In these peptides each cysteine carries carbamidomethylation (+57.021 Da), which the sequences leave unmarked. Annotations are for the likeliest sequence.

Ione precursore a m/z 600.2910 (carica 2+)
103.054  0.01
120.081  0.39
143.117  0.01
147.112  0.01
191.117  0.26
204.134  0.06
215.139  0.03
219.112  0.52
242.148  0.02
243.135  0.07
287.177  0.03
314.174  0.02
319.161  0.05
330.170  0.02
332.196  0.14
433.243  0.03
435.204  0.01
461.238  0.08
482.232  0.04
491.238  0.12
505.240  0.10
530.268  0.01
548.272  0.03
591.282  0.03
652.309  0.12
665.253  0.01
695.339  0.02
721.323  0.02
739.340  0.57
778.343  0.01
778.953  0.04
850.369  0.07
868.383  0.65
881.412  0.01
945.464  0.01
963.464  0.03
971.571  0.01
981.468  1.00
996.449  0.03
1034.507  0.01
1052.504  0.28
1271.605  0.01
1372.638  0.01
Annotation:
  147.112 y1
  204.134 y2
  319.161 y3
  505.240 y4
  652.309 y5
  739.340 y6
  868.383 y7
  981.468 y8
  491.238 y8^2
  1052.504 y9
  219.112 b2
  332.196 b3
  461.238 b4
  548.272 b5
  695.339 b6
  881.412 b7
  996.449 b8
  721.323 y6-H2O
  850.369 y7-H2O
  963.464 y8-H2O
  482.232 y8-H2O^2
  191.117 a2
  433.243 a4
  591.282 precursor-H2O^2
  215.139 internal LE-CO
  243.135 internal LE
  120.081 Imm-F
Putative IDs:
1) FALESFWDGK: confident, 99%
Modifications: none; Calculated mass: 1198.5659 Da; Share of listed intensity explained: 95%; Bond coverage: 9 of 9; Precursor neutral mass: 1198.567 Da; Order not shown by the fragments: none

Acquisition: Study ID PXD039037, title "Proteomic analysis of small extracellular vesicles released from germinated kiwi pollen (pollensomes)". Taxonomy: Actinidia chinensis. Experimental condition: material: extracellular vesicles from pollen; treatment: germinated pollen; medium: germination medium (10% sucrose, boric acid, calcium nitrate). Digestion of the proteins employed trypsin. Data acquired on TripleTOF 6600.